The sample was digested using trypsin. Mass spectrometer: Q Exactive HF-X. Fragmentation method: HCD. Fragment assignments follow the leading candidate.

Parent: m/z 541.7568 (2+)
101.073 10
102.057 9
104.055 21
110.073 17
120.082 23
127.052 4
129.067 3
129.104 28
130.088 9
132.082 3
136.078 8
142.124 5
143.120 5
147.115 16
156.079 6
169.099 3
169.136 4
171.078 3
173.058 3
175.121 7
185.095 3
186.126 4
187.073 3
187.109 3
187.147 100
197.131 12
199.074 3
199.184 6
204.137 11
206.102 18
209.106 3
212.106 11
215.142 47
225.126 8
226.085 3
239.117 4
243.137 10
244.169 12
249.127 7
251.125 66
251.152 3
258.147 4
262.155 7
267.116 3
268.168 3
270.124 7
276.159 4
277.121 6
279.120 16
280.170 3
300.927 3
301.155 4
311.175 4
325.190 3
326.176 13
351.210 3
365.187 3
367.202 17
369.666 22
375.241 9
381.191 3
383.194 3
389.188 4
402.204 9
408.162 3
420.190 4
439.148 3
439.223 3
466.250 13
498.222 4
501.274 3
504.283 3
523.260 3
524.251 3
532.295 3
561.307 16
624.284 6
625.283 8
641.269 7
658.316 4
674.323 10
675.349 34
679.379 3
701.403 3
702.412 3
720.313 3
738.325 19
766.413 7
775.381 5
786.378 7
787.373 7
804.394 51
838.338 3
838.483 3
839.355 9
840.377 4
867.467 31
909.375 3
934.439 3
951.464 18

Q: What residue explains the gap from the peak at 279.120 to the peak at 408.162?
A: Gap: 129.042 | Match: glutamate (E) | Residue mass: 129.043

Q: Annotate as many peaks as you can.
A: 251.125 [a2]; 804.394 [y7]; 675.349 [y6]; 120.082 [Imm-F]; 104.055 [Imm-M]; 951.464 [y8]; 279.120 [b2]; 561.307 [y5]; 102.057 [Imm-E]; 375.241 [y3]; 175.121 [y1]; 787.373 [y7-NH3]; 786.378 [y7-H2O]; 262.155 [y2]; 408.162 [b3]; 934.439 [y8-NH3]; 504.283 [y4]

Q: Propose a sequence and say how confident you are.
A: MFENGEISR (very high)

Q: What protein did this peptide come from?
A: Sodium/hydrogen exchanger family protein (CKN69_06910, A0A5F0MFK5, Carnobacterium divergens), residues 673 to 681 (not unique: other genes encoding it, 1).

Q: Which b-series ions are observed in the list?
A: b2 and b3.

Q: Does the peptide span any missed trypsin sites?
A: No, none.

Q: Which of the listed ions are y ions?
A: y1, y2, y3, y4, y5, y6, y7 and y8.